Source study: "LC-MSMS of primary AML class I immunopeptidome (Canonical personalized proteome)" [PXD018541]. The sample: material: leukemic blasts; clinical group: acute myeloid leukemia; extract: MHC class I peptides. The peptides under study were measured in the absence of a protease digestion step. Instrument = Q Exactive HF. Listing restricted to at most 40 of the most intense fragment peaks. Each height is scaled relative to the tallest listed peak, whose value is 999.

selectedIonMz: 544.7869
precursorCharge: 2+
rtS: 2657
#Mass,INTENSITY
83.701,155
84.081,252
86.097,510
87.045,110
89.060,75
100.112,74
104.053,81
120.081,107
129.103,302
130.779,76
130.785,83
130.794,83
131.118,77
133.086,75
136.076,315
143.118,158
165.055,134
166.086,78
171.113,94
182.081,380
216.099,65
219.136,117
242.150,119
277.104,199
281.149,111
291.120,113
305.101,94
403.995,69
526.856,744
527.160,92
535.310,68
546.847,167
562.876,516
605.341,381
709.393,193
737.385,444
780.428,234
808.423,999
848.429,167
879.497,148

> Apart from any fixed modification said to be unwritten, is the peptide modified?
No reportable modification.

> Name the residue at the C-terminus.
Residue: tyrosine (Y).

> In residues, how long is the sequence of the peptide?
Number of residues: 10.

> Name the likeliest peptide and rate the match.
  GLARHAMAVY | 99%

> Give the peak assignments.
y1 +Y at 182.081; y2 +V at 281.149; b2 +GL at 171.113; b3 +A at 242.150; b5 +RH at 535.310; b7 +AM at 737.385; b8 +A at 808.423; a2 at 143.118; a7 at 709.393; a8 at 780.428; imm L/I at 86.097; imm M at 104.053; imm Y at 136.076

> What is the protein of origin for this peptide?
Pre-mRNA-splicing factor SYF1 (XAB2, Q9HCS7), residues 607 to 616.

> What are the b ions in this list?
b2, b3, b5, b7 and b8.

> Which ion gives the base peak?
Ion b8 is the peak at m/z 808.423: the first 8 residues (GLARHAMA), charge 1+.